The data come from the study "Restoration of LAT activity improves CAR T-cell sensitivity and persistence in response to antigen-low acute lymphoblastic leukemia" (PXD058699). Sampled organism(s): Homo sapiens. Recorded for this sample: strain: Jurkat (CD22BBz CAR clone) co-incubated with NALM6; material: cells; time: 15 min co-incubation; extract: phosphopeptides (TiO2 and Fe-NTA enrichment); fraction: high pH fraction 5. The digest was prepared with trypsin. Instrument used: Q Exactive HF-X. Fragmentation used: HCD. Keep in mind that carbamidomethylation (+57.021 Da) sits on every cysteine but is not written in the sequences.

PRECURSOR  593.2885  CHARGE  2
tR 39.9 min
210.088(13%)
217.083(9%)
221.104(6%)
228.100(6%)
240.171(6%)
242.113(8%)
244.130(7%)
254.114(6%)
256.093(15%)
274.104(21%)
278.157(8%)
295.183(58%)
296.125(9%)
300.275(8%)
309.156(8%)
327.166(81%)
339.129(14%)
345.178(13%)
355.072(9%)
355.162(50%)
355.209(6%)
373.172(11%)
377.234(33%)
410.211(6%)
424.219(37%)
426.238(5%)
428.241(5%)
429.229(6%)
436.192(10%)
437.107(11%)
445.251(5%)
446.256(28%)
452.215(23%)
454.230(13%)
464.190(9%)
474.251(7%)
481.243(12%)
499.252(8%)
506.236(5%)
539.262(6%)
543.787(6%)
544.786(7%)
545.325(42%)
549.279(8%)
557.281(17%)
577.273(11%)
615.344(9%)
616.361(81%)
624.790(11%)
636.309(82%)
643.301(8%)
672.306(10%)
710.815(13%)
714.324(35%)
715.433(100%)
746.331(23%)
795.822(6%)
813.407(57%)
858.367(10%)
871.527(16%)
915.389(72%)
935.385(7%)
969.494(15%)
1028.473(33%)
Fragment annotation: y3 +PEK(+4) = 377.234, y5 +VS(ph) = 643.301, y7 +VA = 813.407, y9 +GV = 969.494, b2 +ES = 217.083, b3 +G = 274.104, b4 +V = 373.172, y4-98 = 446.256, y5-98 = 545.325, y6-98 = 616.361, y7-98 = 715.433, y9-98 = 871.527, b3-18 = 256.093, b4-18 = 355.162, b5-18 = 454.230, a4 = 345.178, SGV internal = 244.130
Interpretation: ESGVVAVS(ph)PEK(+4) - near certain
Modified residues: phosphorylation on S8 and a SILAC label on K11; Elemental formula: C47H77[2H]4N12O21P; Matched intensity: 41%; Bonds covered: 5 of 10; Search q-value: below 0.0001; Source protein: Msx2-interacting protein (SPEN, Q96T58); Protein positions: 2113-2123; Observed mass: 1184.562 Da